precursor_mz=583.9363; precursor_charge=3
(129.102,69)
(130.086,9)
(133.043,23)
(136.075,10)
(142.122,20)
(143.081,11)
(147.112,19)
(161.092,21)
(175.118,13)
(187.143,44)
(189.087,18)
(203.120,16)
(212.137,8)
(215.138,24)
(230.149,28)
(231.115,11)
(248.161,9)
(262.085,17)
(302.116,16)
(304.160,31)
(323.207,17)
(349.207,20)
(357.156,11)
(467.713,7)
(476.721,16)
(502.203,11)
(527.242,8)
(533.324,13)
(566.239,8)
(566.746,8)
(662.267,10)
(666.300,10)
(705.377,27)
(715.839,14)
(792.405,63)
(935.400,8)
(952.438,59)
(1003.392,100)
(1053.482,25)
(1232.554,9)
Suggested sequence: TSMVVTKPEDNEDER 0.99
Modified residues: none
Monoisotopic mass: 1748.7887 Da
Error: -0.9 ppm
Cleavages seen: 9 of 14
Protein match: Inter-alpha-trypsin inhibitor heavy chain H3 (ITIH3, Q06033)
Species: Homo sapiens
Peptide ends: one end was not made by the enzyme
Peak annotations:
(129.102,69) <?>
(130.086,9) <?>
(133.043,23) <?>
(136.075,10) <?>
(142.122,20) <?>
(143.081,11) <?>
(147.112,19) <?>
(161.092,21) <a2>
(175.118,13) <y1>
(187.143,44) <?>
(189.087,18) <b2>
(203.120,16) <?>
(212.137,8) <?>
(215.138,24) <?>
(230.149,28) <?>
(231.115,11) <?>
(248.161,9) <?>
(262.085,17) <?>
(302.116,16) <b3-H2O>
(304.160,31) <y2>
(323.207,17) <?>
(349.207,20) <?>
(357.156,11) <?>
(467.713,7) <?>
(476.721,16) <?>
(502.203,11) <y8(2+)>
(527.242,8) <?>
(533.324,13) <?>
(566.239,8) <y9(2+)>
(566.746,8) <y9(2+) iso1>
(662.267,10) <y5>
(666.300,10) <b12(2+)>
(705.377,27) <?>
(715.839,14) <y12(2+)>
(792.405,63) <?>
(935.400,8) <?>
(952.438,59) <?>
(1003.392,100) <y8>
(1053.482,25) <?>
(1232.554,9) <y10>

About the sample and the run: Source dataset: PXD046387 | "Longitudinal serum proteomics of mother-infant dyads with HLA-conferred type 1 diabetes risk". The sample was taken from Homo sapiens. Experimental condition: material: cord blood serum; clinical group: HLA-conferred type 1 diabetes risk; time: birth. Digestion enzyme: trypsin. The mass spectrometer used was Q Exactive HF, with HCD as the fragmentation method.